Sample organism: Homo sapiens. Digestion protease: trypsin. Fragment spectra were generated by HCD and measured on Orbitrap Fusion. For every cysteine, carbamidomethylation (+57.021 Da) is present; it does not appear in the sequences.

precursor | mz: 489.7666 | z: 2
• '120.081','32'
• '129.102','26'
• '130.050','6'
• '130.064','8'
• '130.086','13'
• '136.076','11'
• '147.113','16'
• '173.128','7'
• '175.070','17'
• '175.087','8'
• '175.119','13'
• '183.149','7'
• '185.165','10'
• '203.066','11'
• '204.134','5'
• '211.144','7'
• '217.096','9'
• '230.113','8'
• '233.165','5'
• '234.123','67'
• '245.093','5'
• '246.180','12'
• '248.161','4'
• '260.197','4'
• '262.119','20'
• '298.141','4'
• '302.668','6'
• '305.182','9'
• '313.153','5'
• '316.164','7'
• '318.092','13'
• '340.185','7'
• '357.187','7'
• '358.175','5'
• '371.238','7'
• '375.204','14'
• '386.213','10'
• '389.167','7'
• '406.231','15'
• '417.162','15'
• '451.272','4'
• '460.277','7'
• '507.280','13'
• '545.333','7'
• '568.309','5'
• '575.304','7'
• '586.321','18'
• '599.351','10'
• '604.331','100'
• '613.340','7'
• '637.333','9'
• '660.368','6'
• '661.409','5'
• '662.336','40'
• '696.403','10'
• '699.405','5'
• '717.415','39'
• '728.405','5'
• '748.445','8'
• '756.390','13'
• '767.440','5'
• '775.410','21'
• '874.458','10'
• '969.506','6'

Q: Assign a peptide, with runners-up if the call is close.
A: NFLPTTGTK
ID confidence: high, 99%

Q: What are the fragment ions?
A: 604.331 -> y6 | 234.123 -> a2 | 717.415 -> y7 | 120.081 -> imm F | 129.102 -> y1-H2O | 262.119 -> b2 | 586.321 -> y6-H2O | 147.113 -> y1 | 406.231 -> y4 | 375.204 -> b3 | 130.086 -> y1-NH3 | 507.280 -> y5 | 305.182 -> y3 | 211.144 -> internal-LP | 183.149 -> internal-LP-CO | 302.668 -> y6^2 | 699.405 -> y7-H2O | 358.175 -> b3-NH3 | 245.093 -> b2-NH3 | 248.161 -> y2

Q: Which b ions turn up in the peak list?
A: b2 and b3.

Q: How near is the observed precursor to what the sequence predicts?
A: The calculated m/z comes out at 489.7664, for an error of +0.5 ppm.

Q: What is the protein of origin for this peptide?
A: 26S proteasome non-ATPase regulatory subunit 8 (PSMD8, P48556), residues 127 to 135.